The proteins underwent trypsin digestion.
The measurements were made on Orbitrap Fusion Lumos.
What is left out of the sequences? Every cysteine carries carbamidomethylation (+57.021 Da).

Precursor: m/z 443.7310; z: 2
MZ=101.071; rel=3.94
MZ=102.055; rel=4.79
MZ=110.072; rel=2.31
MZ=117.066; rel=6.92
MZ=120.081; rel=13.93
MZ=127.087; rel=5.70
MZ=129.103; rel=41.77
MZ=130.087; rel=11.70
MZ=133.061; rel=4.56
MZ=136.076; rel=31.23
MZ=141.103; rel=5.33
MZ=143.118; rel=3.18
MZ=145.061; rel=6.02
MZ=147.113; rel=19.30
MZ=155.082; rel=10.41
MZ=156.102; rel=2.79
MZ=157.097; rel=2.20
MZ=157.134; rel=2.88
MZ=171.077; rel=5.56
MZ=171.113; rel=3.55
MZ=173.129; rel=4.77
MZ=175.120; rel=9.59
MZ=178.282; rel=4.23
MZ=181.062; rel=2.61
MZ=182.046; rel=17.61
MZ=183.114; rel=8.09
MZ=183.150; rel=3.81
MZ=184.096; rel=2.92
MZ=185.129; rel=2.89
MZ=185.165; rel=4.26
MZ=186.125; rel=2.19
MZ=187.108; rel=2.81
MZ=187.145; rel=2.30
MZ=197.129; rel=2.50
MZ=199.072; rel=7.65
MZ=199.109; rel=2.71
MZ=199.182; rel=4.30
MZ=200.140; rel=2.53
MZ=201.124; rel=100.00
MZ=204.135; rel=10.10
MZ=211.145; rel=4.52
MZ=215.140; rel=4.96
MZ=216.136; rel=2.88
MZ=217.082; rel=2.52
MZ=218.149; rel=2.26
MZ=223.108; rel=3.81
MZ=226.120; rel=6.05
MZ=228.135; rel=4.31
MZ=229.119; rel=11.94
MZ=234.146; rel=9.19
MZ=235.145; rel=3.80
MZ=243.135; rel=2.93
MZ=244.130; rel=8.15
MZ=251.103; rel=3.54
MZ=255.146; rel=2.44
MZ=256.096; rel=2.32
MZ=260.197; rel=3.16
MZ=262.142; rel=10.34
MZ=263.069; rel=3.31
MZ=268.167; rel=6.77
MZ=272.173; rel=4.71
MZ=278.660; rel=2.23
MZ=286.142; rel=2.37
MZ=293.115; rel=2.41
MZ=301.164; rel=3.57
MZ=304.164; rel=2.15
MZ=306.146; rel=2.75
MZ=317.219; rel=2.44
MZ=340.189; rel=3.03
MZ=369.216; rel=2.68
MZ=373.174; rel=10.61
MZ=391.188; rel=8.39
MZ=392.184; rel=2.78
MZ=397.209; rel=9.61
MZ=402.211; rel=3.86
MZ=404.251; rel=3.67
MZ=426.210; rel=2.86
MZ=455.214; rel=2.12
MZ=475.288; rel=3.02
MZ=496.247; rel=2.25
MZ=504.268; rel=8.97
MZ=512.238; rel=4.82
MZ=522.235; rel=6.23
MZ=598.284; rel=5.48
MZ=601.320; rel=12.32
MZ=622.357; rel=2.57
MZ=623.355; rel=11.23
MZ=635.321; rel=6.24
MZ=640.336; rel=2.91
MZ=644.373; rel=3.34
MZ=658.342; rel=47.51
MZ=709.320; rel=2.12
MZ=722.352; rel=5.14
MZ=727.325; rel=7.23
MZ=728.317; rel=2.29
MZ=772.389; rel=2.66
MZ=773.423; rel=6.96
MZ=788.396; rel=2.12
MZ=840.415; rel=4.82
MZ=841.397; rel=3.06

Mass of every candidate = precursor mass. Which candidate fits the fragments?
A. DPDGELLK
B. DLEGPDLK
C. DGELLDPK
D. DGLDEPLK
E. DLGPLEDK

It is E, DLGPLEDK. Counting the matched b and y ions gives 2 for A, 5 for B, 1 for C, 5 for D and 9 for E.

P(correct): 0.99
Fragment ions: 102.055 imm. E; 129.103 y1-H2O; 130.087 y1-NH3; 147.113 y1; 201.124 a2; 229.119 b2; 244.130 y2-H2O; 262.142 y2; 268.167 int(LGP); 286.142 b3; 301.164 y5²⁺; 340.189 int(PLE); 373.174 y3-H2O; 391.188 y3; 397.209 int(GPLE); 455.214 int(PLED); 504.268 y4; 601.320 y5; 640.336 y6-H2O; 658.342 y6